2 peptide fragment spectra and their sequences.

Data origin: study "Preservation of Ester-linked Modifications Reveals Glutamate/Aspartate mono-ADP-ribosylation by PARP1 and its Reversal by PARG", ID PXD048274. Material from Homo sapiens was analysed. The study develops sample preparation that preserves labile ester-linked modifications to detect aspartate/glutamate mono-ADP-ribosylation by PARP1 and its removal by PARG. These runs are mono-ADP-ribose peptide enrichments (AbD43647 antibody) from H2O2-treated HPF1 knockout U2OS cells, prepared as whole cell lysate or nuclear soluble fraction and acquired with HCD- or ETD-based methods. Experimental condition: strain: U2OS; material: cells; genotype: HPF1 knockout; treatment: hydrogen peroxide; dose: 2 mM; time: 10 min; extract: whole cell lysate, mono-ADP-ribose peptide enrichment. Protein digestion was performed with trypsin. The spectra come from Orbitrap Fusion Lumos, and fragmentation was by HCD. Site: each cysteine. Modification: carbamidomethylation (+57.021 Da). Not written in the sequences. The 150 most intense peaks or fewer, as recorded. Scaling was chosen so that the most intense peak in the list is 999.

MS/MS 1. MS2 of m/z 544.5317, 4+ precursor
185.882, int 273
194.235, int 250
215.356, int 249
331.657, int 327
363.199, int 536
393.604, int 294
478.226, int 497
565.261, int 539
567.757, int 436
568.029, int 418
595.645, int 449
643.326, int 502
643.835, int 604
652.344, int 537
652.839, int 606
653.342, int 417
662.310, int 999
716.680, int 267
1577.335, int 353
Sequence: SGM(+15.99)KIGRIEDVTPIPSDSTR
ID confidence: 0.90
Alternatives: none
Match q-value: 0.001; Observed mass: 2174.098 Da
What each peak is:
* 331.66 = y6(2+)
* 363.20 = y3
* 478.23 = y4
* 565.26 = y5
* 643.33 = b12-18(2+)
* 643.84 = b12-17(2+)
* 652.34 = b12(2+)
* 662.31 = y6

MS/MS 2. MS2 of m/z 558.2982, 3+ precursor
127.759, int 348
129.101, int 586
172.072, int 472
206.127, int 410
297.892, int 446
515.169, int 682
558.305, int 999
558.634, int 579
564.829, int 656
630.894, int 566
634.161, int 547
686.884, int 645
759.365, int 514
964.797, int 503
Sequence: NGEMIKKIQNDAGVR
ID confidence: 0.90
Alternatives: none
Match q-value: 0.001; Observed mass: 1671.873 Da
What each peak is:
* 172.07 = b2
* 564.83 = y10(2+)
* 686.88 = y12(2+)
* 759.37 = y7